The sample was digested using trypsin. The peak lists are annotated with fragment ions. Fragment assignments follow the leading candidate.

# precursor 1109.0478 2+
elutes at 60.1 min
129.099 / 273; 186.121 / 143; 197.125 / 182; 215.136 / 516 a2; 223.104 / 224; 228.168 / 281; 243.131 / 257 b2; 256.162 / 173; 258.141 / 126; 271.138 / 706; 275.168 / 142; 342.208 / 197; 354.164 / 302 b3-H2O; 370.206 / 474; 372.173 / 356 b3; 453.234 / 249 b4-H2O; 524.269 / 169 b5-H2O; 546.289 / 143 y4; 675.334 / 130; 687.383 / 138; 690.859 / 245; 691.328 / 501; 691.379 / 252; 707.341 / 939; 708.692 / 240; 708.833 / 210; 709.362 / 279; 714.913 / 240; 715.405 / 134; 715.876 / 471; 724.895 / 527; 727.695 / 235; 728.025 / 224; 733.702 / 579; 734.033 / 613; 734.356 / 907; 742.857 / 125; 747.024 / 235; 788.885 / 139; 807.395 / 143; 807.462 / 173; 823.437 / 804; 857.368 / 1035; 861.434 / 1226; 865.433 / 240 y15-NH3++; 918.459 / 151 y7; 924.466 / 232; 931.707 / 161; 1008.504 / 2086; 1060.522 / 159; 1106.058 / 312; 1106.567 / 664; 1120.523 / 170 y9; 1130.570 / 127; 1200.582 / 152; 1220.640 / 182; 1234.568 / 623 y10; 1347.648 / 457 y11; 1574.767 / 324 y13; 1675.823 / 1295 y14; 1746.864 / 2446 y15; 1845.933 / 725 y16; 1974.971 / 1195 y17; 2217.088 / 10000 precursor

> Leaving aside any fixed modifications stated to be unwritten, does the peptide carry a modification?
No modifications to list.

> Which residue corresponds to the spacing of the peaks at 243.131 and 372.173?
They sit 129.042 apart, and that matches glutamate (E) (residue mass 129.043).

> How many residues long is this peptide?
19 residues in total.

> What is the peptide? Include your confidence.
ELEVATNLLNSDEKDLEER [99%]

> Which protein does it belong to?
Transcription elongation factor Spt5 (CPM_0190, A0A1N5SGR9), residues 146 to 164.